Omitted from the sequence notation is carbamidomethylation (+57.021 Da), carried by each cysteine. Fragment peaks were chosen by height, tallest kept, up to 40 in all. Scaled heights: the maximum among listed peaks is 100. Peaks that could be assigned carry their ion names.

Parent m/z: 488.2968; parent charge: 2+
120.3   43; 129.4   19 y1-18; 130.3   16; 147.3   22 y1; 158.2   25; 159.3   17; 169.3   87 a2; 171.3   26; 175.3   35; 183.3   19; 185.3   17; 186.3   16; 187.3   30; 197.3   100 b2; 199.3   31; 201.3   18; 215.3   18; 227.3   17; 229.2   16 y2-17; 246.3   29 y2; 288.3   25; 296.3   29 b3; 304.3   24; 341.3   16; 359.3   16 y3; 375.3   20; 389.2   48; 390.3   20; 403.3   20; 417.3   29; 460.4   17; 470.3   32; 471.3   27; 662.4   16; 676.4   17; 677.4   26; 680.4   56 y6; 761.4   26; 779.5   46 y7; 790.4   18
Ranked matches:
1) (+26)-VAVYASIVK - 85%
2) anything else - 15%
Mods: an acetaldehyde adduct on the N-terminus; Calculated monoisotopic mass: 974.5801 Da; Precursor error: -1.0 ppm; Matched intensity: 37%; Bond coverage: 5 of 8; Observed mass: 974.579 Da

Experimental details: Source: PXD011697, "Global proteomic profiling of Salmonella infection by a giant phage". The biological source of the sample is Salmonella phage SPN3US. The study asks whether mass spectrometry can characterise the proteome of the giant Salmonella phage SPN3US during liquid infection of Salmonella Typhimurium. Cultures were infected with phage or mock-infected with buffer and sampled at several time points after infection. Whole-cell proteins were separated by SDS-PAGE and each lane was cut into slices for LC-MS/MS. Recorded for this sample: material: cells; medium: M9CA medium with glucose. Digested with trypsin. The instrument used was Orbitrap Fusion Lumos. MS2 resolution: low (0.5 m/z tolerance).